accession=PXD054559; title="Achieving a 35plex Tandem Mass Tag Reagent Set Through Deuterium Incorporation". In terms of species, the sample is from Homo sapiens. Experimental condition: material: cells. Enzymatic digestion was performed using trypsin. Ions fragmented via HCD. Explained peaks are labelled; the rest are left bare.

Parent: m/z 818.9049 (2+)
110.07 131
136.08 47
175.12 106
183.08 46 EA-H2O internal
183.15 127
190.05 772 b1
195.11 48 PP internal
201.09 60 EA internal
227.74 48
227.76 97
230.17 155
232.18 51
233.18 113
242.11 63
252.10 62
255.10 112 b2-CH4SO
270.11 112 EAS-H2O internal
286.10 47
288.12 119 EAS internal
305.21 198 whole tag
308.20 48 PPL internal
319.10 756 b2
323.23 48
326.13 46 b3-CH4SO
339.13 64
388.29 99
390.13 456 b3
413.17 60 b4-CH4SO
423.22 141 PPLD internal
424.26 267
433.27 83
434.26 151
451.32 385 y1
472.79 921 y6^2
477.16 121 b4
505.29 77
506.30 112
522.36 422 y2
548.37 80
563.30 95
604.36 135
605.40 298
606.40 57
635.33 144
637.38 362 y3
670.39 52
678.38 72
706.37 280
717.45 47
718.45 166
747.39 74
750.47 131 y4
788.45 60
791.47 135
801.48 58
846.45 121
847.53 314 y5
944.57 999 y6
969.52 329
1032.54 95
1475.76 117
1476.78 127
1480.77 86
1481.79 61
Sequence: [Acetyl]-M[Oxidation]EASSEPPLDAK[TMTpro] (prob. 0.99)
Formula: C63[13C]7H114N14[15N]2O26S; Monoisotopic mass: 1635.7986 Da; Error: -2.1 ppm; Matched intensity: 59%; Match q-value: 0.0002; Taxon: Homo sapiens; Precursor neutral mass: 1635.795 Da; Order not fixed by the main ion series: S5-E6